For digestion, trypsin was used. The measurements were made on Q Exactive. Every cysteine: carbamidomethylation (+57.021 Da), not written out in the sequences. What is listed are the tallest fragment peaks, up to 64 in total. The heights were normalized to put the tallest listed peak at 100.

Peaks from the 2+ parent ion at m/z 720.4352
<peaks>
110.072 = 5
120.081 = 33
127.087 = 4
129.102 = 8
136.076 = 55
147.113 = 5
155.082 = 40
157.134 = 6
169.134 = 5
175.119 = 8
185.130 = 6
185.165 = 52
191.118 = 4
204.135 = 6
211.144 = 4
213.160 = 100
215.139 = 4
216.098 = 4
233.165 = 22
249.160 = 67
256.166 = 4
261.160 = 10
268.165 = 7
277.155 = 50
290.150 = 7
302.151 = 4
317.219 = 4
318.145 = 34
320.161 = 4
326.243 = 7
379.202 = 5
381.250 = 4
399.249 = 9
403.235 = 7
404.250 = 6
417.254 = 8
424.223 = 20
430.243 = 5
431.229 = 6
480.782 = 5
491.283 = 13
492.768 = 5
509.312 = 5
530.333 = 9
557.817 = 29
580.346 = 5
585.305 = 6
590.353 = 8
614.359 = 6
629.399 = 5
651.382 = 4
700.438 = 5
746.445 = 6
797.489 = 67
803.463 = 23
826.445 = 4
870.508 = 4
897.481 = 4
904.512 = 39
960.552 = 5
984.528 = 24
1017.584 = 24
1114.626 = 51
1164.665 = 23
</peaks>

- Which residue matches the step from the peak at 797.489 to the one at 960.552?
  A difference of 163.063 is observed; it matches tyrosine (Y), residue mass 163.063.

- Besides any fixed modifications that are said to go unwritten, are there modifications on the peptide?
  No modifications to list.

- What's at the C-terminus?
  Lysine (K).

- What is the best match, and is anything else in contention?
  1) VLLPGYPAVLGAAAK (confidence 99%)

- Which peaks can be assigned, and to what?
  * 213.16 = b2
* 797.49 = y9
* 136.08 = immonium Y
* 185.17 = a2
* 1114.63 = y12
* 155.08 = internal-PG
* 318.15 = internal-PGY
* 557.82 = y12²⁺
* 399.25 = y9²⁺
* 530.33 = y6
* 129.10 = y1-H2O
* 268.17 = internal-LPG
* 326.24 = b3
* 614.36 = y13²⁺
* 431.23 = internal-LPGY
* 585.31 = internal-PGYPAV
* 960.55 = y10
* 147.11 = y1
* 509.31 = internal-PAVLGA
* 700.44 = y8
* 629.40 = y7
* 480.78 = y10²⁺
* 381.25 = internal-LLPG
* 127.09 = internal-PG-CO
* 211.14 = internal-LP
Probably co-isolated: YIFITGGVVSSLGK [z=2] - y2 204.14, b2 277.16, y3 317.22, y4 404.25, b3 424.22, y5 491.28, y6 590.35, y8 746.45, y9 803.46, y10 904.51, y12 1164.67